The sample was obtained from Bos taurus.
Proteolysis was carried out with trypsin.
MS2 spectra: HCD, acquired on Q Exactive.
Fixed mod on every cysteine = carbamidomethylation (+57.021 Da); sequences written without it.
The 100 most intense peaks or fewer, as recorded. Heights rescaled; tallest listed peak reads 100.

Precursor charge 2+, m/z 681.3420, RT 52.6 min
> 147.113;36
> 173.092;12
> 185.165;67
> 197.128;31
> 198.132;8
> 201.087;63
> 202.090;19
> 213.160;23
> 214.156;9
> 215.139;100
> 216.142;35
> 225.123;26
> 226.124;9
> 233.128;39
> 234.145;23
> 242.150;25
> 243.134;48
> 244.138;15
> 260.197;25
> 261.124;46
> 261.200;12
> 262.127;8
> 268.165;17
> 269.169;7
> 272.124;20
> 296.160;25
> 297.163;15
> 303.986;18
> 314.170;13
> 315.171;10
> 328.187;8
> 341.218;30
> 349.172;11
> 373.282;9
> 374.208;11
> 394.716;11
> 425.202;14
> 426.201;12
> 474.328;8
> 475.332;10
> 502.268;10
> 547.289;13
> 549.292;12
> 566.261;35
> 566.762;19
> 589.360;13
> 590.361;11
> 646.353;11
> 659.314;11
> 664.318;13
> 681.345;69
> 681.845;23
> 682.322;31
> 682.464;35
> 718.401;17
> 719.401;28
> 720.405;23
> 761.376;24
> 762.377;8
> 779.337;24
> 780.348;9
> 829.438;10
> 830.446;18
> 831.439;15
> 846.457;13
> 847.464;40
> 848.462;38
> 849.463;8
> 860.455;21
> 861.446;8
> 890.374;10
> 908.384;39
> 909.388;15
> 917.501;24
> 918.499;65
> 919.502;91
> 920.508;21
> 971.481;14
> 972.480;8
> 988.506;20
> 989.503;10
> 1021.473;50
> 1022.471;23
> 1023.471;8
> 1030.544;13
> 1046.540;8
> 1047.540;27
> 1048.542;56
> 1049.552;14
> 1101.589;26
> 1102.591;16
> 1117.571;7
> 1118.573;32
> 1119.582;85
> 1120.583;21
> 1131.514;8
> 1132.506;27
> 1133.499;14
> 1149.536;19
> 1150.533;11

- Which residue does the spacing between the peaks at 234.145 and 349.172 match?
  With a residue mass of 115.027, aspartate (D) matches the gap of 115.027.

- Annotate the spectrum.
  y1+ at 147.113, y2+ at 234.145, y3+ at 349.172, y5+ at 549.292, y6+ at 664.318, y7+ at 779.337, y8+ at 908.384, y9+ at 1021.473, y10+ at 1149.536, b2+ at 213.160, b3+ at 341.218, y8-H2O+ at 890.374, y10-H2O+ at 1131.514, y10-NH3+ at 1132.506, y10-H2O++ at 566.261, a2+ at 185.165, parent++ at 681.345, y10-H2O++ M+1 at 566.762, parent++ M+1 at 681.845, y8+ M+1 at 909.388, y9+ M+1 at 1022.471, y9+ M+2 at 1023.471, y10+ M+1 at 1150.533

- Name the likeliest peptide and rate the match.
  VIQLEDDSLDSK (confidence 99%)
Probably mixed in: ELAEAQEDTILK/2 at m/z 680.35, with b2+ at 243.134, y2+ at 260.197, b3+ at 314.170, y3+ at 373.282, y4+ at 474.328, y5+ at 589.360, y6+ at 718.401, y7+ at 846.457, y8+ at 917.501, y9+ at 1046.540, y10+ at 1117.571